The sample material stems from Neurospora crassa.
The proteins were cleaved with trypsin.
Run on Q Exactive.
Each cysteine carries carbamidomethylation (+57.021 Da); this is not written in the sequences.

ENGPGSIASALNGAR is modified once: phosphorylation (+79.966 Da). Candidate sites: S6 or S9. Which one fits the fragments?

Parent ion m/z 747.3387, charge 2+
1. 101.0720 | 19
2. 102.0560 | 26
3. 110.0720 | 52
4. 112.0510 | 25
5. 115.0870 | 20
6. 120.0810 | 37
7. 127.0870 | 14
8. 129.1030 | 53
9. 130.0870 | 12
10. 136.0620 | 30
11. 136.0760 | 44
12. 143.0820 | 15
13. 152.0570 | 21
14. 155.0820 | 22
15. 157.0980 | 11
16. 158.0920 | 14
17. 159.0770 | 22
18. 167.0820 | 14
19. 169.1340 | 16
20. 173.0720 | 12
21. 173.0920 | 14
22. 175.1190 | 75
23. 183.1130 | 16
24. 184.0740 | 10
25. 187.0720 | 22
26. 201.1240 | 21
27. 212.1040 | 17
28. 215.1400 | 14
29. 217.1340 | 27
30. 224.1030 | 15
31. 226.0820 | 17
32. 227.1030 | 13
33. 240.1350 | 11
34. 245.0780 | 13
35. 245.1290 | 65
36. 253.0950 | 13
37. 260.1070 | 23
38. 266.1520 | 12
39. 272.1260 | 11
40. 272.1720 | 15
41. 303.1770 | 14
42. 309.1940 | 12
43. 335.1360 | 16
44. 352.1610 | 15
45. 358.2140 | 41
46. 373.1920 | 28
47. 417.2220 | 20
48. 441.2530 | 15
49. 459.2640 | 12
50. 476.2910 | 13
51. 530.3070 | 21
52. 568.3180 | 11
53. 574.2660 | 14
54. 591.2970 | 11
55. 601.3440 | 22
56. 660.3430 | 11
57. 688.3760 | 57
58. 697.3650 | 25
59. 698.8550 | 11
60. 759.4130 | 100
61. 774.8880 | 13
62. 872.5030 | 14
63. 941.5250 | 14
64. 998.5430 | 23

So it is S6: ENGPGS(ph)IASALNGAR. Fits S6, not S9: y7 at 688.3760, y8 at 759.4130 and y9 at 872.5030.

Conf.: 0.99
Fragment ions: 175.12 -> y1; 303.18 -> y3; 417.22 -> y4; 530.31 -> y5; 601.34 -> y6; 688.38 -> y7; 759.41 -> y8; 872.50 -> y9; 158.09 -> y1-NH3; 941.53 -> y10-H3PO4; 998.54 -> y11-H3PO4; 226.08 -> b2-H2O; 102.06 -> a1; 212.10 -> int(GPG)